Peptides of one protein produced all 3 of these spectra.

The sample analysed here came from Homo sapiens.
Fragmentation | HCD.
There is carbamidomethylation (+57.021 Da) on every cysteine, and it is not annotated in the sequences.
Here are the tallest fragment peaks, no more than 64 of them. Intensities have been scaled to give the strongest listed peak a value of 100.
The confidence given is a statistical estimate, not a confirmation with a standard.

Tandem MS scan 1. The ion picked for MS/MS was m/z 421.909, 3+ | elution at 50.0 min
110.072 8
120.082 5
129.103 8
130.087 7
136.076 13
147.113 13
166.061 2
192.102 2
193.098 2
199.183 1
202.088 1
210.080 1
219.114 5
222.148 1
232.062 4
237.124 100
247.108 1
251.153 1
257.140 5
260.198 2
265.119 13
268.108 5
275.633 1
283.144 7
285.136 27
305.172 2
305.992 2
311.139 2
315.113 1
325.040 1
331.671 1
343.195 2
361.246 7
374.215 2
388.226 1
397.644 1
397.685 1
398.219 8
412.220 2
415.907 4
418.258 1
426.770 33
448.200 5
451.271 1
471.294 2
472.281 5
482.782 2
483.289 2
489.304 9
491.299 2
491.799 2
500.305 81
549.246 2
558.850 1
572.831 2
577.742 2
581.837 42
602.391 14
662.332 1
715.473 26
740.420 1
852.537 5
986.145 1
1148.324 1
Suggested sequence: TYFHLLQTLK, very high, 99%
Interpreted peaks:
110.072 8 imm. H
120.082 5 imm. F
129.103 8 y1-18
130.087 7 y1-17
136.076 13 imm. Y
147.113 13 y1
166.061 2 none
192.102 2 none
193.098 2 none
199.183 1 none
202.088 1 none
210.080 1 none
219.114 5 none
222.148 1 none
232.062 4 none
237.124 100 a2
247.108 1 b2-18
251.153 1 internal HL
257.140 5 internal FH-28
260.198 2 y2
265.119 13 b2
268.108 5 none
275.633 1 none
283.144 7 internal YF-28
285.136 27 internal FH
305.172 2 none
305.992 2 none
311.139 2 internal YF
315.113 1 none
325.040 1 none
331.671 1 b5^2+
343.195 2 none
361.246 7 y3
374.215 2 none
388.226 1 y9^3+
397.644 1 none
397.685 1 none
398.219 8 internal FHL
412.220 2 none
415.907 4 p-18^3+
418.258 1 y7-17^2+
426.770 33 y7^2+
448.200 5 internal YFH
451.271 1 none
471.294 2 y4-18
472.281 5 y4-17
482.782 2 none
483.289 2 none
489.304 9 y4
491.299 2 y8-18^2+
491.799 2 y8-18^2+ isotope
500.305 81 y8^2+
549.246 2 b4
558.850 1 none
572.831 2 y9-18^2+
577.742 2 none
581.837 42 y9^2+
602.391 14 y5
662.332 1 b5
715.473 26 y6
740.420 1 none
852.537 5 y7
986.145 1 none
1148.324 1 none

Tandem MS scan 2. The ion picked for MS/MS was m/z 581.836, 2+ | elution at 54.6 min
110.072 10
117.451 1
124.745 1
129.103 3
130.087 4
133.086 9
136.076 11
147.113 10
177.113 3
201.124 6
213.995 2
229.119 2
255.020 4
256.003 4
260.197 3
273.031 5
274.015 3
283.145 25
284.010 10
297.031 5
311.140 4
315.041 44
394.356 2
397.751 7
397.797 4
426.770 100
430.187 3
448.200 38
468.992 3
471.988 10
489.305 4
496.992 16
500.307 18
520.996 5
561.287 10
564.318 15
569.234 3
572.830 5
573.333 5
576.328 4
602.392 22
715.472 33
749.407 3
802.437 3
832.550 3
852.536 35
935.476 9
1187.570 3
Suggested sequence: YFHLLQTLK, very high, 99%
Interpreted peaks:
110.072 10 imm. H
117.451 1 none
124.745 1 none
129.103 3 y1-18
130.087 4 y1-17
133.086 9 none
136.076 11 imm. Y
147.113 10 y1
177.113 3 none
201.124 6 none
213.995 2 none
229.119 2 none
255.020 4 none
256.003 4 none
260.197 3 y2
273.031 5 none
274.015 3 none
283.145 25 a2
284.010 10 none
297.031 5 none
311.140 4 b2
315.041 44 none
394.356 2 none
397.751 7 none
397.797 4 none
426.770 100 y7^2+
430.187 3 b3-18
448.200 38 b3
468.992 3 none
471.988 10 none
489.305 4 y4
496.992 16 none
500.307 18 y8^2+
520.996 5 none
561.287 10 b4
564.318 15 none
569.234 3 none
572.830 5 p-18^2+
573.333 5 p-17^2+
576.328 4 none
602.392 22 y5
715.472 33 y6
749.407 3 none
802.437 3 b6
832.550 3 none
852.536 35 y7
935.476 9 none
1187.570 3 none

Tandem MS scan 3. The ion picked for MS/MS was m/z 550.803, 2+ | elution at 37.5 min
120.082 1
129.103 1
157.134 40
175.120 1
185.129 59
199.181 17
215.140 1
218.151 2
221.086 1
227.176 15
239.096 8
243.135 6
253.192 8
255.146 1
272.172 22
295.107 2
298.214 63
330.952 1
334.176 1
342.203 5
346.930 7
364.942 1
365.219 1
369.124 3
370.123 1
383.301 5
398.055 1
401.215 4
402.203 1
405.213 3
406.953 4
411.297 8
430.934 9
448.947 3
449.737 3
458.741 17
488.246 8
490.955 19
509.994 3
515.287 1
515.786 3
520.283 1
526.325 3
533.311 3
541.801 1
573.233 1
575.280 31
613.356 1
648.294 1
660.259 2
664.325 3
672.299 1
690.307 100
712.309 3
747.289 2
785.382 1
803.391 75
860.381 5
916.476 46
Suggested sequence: ALLLDSSEPR, very high, 99%
Interpreted peaks:
120.082 1 none
129.103 1 none
157.134 40 a2
175.120 1 y1
185.129 59 b2
199.181 17 internal LL-28
215.140 1 none
218.151 2 none
221.086 1 none
227.176 15 internal LL
239.096 8 none
243.135 6 none
253.192 8 none
255.146 1 y2-17
272.172 22 y2
295.107 2 none
298.214 63 b3
330.952 1 none
334.176 1 none
342.203 5 internal LLD
346.930 7 none
364.942 1 none
365.219 1 none
369.124 3 none
370.123 1 none
383.301 5 a4
398.055 1 none
401.215 4 y3
402.203 1 y7^2+
405.213 3 none
406.953 4 none
411.297 8 b4
430.934 9 none
448.947 3 none
449.737 3 y8-18^2+
458.741 17 y8^2+
488.246 8 y4
490.955 19 none
509.994 3 none
515.287 1 y9^2+
515.786 3 none
520.283 1 none
526.325 3 b5
533.311 3 none
541.801 1 p-18^2+
573.233 1 none
575.280 31 y5
613.356 1 b6
648.294 1 none
660.259 2 none
664.325 3 none
672.299 1 y6-18
690.307 100 y6
712.309 3 none
747.289 2 none
785.382 1 y7-18
803.391 75 y7
860.381 5 none
916.476 46 y8

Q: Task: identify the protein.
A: Fanconi anemia group G protein (FANCG, O15287).

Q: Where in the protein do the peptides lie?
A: ALLLDSSEPR (372-381), TYFHLLQTLK (550-559), YFHLLQTLK (551-559).

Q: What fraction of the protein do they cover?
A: Coverage: 20 of 622 residues, 3%.